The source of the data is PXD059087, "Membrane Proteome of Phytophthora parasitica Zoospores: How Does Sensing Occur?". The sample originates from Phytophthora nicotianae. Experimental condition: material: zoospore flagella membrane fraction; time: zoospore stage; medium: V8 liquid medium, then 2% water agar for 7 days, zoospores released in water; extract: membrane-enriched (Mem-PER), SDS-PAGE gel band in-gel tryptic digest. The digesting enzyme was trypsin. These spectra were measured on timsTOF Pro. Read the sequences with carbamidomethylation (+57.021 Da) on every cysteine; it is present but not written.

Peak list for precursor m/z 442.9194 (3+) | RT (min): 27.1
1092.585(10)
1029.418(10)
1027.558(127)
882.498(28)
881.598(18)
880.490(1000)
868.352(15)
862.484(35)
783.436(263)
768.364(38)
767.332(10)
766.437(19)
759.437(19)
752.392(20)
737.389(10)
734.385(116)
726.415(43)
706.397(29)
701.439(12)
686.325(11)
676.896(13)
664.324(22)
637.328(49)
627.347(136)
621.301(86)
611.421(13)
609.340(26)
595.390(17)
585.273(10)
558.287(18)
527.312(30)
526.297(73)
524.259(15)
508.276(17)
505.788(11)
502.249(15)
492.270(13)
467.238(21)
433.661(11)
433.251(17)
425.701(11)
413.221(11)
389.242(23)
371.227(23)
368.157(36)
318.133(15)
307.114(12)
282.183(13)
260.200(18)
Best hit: VSLFPGVTHELK
Estimated probability: 99%
Lower-ranked matches: none found
Modified residues: none
Molecular formula: C62H99N15O17
Calculated mass: 1325.7343 Da
Intensity explained: 73%
Bond coverage: 8 of 11
Order not fixed by the main ion series: V1-L3, L11-K12
Interpreted peaks:
260.200  y2
389.242  y3
526.297  y4
627.347  y5
726.415  y6
783.436  y7
880.490  y8
1027.558  y9
371.227  y3-H2O
609.340  y5-H2O
862.484  y8-H2O
282.183  b3-H2O
368.157  int(THE)
621.301  int(PGVTHE)